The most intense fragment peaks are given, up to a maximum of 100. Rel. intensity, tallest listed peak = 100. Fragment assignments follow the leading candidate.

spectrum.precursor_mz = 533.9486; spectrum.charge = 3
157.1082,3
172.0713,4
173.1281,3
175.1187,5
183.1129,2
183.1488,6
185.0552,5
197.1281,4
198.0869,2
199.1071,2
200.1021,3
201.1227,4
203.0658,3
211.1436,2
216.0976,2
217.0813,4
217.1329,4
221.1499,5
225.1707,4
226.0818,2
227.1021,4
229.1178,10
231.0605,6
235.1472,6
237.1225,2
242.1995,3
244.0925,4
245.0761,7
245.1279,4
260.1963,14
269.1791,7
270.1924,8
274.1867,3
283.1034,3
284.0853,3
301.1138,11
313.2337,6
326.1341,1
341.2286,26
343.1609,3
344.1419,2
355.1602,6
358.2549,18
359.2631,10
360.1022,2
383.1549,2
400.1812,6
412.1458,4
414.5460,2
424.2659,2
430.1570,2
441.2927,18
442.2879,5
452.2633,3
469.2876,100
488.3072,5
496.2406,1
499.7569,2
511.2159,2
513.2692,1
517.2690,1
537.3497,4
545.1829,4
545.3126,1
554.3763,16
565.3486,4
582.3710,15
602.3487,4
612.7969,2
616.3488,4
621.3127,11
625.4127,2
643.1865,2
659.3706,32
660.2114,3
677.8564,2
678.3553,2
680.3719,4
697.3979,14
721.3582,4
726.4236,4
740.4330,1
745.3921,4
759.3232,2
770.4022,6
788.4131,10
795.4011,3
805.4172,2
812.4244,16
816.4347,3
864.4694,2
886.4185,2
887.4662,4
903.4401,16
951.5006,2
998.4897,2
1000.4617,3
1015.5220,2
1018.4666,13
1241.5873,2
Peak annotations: 260.1963 [y2+], 359.2631 [y3+], 488.3072 [y4+], 602.3487 [y5+], 659.3706 [y6+], 788.4131 [y7+], 903.4401 [y8+], 1018.4666 [y9+], 270.1924 [b2+], 341.2286 [b3+], 469.2876 [b4+], 235.1472 [b4++], 582.3710 [b5+], 697.3979 [b6+], 812.4244 [b7+], 998.4897 [b9+], 770.4022 [y7-H2O+], 886.4185 [y8-NH3+], 1000.4617 [y9-H2O+], 452.2633 [b4-NH3+], 565.3486 [b5-NH3+], 680.3719 [b6-NH3+], 795.4011 [b7-NH3+], 242.1995 [a2+], 313.2337 [a3+], 441.2927 [a4+], 554.3763 [a5+], 172.0713 [int(GN)], 200.1021 [int(AQ)], 201.1227 [int(ID-CO)], 203.0658 [int(DD-CO)], 216.0976 [int(NE-CO)], 217.0813 [int(DE-CO)], 226.0818 [int(NE-H2O)], 229.1178 [int(ID)], 231.0605 [int(DD)], 244.0925 [int(NE)], 245.0761 [int(DE)], 283.1034 [int(EGN-H2O)], 301.1138 [int(EGN)], 343.1609 [int(NEV)], 344.1419 [int(IDD)], 360.1022 [int(DDE)], 400.1812 [int(GNEV)], 430.1570 [int(EGNE)]
Peptide: RIAQIDDEGNEVLK (confidence 0.99)
Formula: C67H114N20O25
Share of listed intensity explained: 71%
Source protein: DNA-directed RNA polymerase subunit beta' (rpoC, Q5LMQ6)
Taxon: Ruegeria pomeroyi
Measured neutral mass: 1598.824 Da
Order taken from the database: R1-I2, L13-K14

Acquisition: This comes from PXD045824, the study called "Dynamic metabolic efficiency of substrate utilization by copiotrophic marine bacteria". The study's record names Alteromonas macleodii and Ruegeria pomeroyi DSS-3. Experimental condition: strain: DSS-3; material: cells; medium: acetate. Digest: trypsin. The measurements were made on Orbitrap Fusion.